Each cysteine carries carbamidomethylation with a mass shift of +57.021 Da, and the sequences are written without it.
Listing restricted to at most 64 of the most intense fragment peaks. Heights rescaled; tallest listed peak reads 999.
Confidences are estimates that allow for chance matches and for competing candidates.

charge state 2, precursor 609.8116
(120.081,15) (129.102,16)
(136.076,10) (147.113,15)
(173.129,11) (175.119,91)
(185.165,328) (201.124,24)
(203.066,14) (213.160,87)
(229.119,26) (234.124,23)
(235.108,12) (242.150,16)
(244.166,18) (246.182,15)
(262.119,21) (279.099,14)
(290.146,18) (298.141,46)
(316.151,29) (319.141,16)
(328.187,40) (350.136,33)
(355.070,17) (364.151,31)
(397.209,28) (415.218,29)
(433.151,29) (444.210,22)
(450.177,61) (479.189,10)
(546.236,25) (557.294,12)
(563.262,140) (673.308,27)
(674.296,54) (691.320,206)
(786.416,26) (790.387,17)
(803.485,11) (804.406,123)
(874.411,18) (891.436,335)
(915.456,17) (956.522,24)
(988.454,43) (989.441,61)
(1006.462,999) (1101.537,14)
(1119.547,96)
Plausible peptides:
1. VIDSLQLCDR - 99%
Mods: only the fixed ones | Theoretical neutral mass: 1217.6074 Da | Matched intensity: 89% | Cleavages seen: 9 of 9 | Protein match: 1-Cys peroxiredoxin (g.13796, A0A1B6G202)
Interpreted peaks: y(1) (175.119), y(2) (290.146), y(3) (450.177), y(4) (563.262), y(5) (691.320), y(6) (804.406), y(7) (891.436), y(8) (1006.462), y(9) (1119.547), b(2) (213.160), b(3) (328.187), b(4) (415.218), y(3)-NH3 (433.151), y(4)-NH3 (546.236), y(5)-H2O (673.308), y(5)-NH3 (674.296), y(7)-NH3 (874.411), y(8)-H2O (988.454), y(8)-NH3 (989.441), y(9)-H2O (1101.537), b(4)-H2O (397.209), a(2) (185.165), internal SL-CO (173.129), internal SL (201.124), internal DS (203.066), internal ID (229.119), internal LQ (242.150), internal IDS-H2O (298.141), internal IDS (316.151), internal DSLQ (444.210)

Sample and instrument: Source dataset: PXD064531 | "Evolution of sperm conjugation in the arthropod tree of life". Sample details: organism: Cuerna striata; material: spermatostyles (pooled from several males); extract: SDS-PAGE gel slice, in-gel tryptic digest; fraction: gel slice 3. Proteolysis: trypsin. Data were collected on Orbitrap Fusion Lumos.